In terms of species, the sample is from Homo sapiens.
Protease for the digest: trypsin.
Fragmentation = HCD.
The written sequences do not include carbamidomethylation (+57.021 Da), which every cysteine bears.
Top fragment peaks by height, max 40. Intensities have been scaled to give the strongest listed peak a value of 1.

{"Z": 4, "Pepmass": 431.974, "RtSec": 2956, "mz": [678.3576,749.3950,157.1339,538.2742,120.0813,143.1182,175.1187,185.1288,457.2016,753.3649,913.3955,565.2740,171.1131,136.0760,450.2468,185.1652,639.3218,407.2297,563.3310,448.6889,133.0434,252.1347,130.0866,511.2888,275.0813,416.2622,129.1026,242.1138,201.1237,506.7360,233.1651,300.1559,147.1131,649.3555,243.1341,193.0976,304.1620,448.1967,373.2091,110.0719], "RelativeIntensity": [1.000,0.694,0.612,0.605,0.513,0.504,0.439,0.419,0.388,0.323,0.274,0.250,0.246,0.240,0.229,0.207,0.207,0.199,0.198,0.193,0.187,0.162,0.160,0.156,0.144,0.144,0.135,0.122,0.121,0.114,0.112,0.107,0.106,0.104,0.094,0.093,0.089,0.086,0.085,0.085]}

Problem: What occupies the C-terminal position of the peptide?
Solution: Arginine (R)

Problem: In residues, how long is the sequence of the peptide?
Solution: Residues: 16.

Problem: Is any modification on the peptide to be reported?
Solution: No, none.

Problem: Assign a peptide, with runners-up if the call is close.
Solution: TTGLVGLAVCNTPHER
Confidence in the match: 99%
Alternative assignments: none found

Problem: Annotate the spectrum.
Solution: 110.0719: imm(H), 133.0434: imm(C(cam)), 175.1187: y1, 242.1138: b3-H2O, 304.1620: y2, 373.2091: b4, 448.1967: y7-H2O 2+, 448.6889: y7-NH3 2+, 457.2016: y7 2+, 506.7360: y8 2+, 511.2888: b6-H2O, 538.2742: y4, 639.3218: y5, 753.3649: y6, 913.3955: y7

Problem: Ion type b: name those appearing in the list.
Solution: b4.

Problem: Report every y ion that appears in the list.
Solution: y1, y2, y4, y5, y6, y7 and y8.

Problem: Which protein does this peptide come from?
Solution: NADH dehydrogenase [ubiquinone] 1 alpha subcomplex subunit 5 (NDUFA5, Q16718), residues 8 to 23.

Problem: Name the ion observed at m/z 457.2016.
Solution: The ion y7 2+ gives the peak at m/z 457.2016; it corresponds to the last 7 residues (CNTPHER), charge 2+.